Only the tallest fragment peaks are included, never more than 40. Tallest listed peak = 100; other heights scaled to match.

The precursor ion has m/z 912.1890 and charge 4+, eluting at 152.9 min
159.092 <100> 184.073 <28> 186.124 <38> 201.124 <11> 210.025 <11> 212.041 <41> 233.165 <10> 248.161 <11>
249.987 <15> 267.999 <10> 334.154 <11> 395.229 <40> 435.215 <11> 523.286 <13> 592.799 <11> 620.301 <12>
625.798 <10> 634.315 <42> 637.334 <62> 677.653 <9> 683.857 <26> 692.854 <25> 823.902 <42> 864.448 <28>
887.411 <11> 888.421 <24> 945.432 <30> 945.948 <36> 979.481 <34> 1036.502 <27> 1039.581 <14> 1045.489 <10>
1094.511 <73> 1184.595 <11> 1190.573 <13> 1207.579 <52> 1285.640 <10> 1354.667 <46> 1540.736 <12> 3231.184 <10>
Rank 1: NVNKEFHMLATVFDENLSW[+15.9949]FLDDNINQFTK
ID confidence: confident, 99%
PTMs: oxidation on W19
Molecular formula: C165H241N41O51S
Bonds covered: 18 of 29
Organism: Salmo salar
Neutral mass: 3644.727 Da
Order not shown by the fragments: N1-H7, L9-A10, F13-D14, L17-S18, N24-I25, T29-K30
Peaks accounted for: 159.092 immonium W; 1094.511 y9; 637.334 y5; 1207.579 y10; 1354.667 y11; 634.315 b11-H2O(2+); 823.902 b14(2+); 395.229 y3; 186.124 a2; 979.481 y8; 945.432 b16(2+); 864.448 y7; 1036.502 b18-H2O(2+); 683.857 b12-H2O(2+); 692.854 b12(2+); 888.421 b15(2+); 523.286 y4; 1190.573 y10-NH3; 620.301 y5-NH3; 248.161 y2; 1184.595 b10; 334.154 b8(3+); 592.799 b10(2+); 201.124 internal-TV; 435.215 b7(2+); 1285.640 b11; 1045.489 b18(2+)

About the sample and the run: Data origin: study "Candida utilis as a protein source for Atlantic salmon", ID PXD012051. Derived from Salmo salar. Sample details: material: blood plasma. The digest was prepared with trypsin. What were the spectra measured on? Q Exactive.